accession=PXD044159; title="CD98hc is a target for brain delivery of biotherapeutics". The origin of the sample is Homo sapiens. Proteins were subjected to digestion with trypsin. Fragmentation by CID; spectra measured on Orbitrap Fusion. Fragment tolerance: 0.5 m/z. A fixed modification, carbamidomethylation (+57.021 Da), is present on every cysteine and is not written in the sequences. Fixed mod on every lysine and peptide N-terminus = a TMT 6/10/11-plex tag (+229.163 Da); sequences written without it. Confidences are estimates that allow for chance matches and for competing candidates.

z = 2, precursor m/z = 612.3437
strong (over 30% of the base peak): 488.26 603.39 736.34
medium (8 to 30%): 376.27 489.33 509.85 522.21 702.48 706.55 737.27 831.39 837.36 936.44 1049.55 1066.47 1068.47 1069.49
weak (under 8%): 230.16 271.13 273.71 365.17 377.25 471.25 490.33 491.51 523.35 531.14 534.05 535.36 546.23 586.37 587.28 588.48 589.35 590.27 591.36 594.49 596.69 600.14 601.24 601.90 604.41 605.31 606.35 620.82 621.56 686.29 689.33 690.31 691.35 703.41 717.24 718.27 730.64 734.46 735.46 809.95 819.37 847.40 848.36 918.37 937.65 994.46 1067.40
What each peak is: 488.26 is y4; 702.48 is y6 +VD; 831.39 is y7 +E; 522.21 is b2 +YE; 736.34 is b4 +VD; 837.36 is b5 +T; 936.44 is b6 +V; 1049.55 is b7 +L; 271.13 is y2-17; 471.25 is y4-17; 586.37 is y5-17; 718.27 is b4-18; 819.37 is b5-18; 918.37 is b6-18; 365.17 is a1; 489.33 is y4 13C; 523.35 is b2 13C; 703.41 is y6 13C; 737.27 is b4 13C
Shortlist: {"YEVDTVLR": "99%"}
Mods: only the fixed ones
Calculated mass: 1222.6760 Da
Error: -2.6 ppm
Intensity explained: 57%
Protein: Brevican core protein (BCAN, Q96GW7)
Species: Homo sapiens
Measured neutral mass: 1222.673 Da
Stretches of unproven order: V3-D4